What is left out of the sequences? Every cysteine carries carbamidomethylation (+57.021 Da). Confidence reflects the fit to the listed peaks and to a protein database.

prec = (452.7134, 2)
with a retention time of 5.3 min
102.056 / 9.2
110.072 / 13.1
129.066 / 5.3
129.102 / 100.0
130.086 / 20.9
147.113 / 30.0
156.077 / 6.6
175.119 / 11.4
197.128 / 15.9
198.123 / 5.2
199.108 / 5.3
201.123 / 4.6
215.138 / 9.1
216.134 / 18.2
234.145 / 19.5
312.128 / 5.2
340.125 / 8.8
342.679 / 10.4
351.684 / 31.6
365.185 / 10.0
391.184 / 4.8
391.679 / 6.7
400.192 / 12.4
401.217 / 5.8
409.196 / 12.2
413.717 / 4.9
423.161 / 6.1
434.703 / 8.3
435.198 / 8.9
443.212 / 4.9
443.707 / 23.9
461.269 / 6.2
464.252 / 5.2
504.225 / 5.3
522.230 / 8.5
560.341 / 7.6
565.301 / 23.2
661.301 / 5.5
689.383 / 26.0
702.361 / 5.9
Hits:
1. SN[Deamidated]HTVMSK	98%
Modifications: deamidation on N2
Molecular formula: C36H61N11O14S
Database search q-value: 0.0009
From protein: Tr-type G domain-containing protein (AXG93_1040s1360, A0A176VGF7)
Organism: Marchantia polymorpha
Order not shown by the fragments: none
Annotated peaks: 110.072: H immonium, 129.102: y1-H2O, 130.086: y1-NH3, 147.113: y1, 201.123: internal TV, 216.134: y2-H2O, 234.145: y2, 312.128: a3, 340.125: b3, 342.679: y6-H2O++, 351.684: y6++, 365.185: y3, 400.192: y7-H2O++, 409.196: y7++, 423.161: b4-H2O, 443.707: prec-H2O++, 464.252: y4, 522.230: b5-H2O, 565.301: y5, 702.361: y6

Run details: Sample organism: Marchantia polymorpha. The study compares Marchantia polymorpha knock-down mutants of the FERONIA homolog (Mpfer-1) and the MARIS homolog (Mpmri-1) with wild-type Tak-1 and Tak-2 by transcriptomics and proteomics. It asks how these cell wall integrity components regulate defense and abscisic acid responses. Conditions of this sample: run type: fraction series; material: thallus with rhizoids; pooled conditions: Tak-1, Tak-2, Mpfer-1, Mpmri-1; extract: strong cation exchange fractionation; fraction: SCX fraction 7. Protease used: trypsin. Acquisition details: instrument Q Exactive Plus, fragmentation HCD.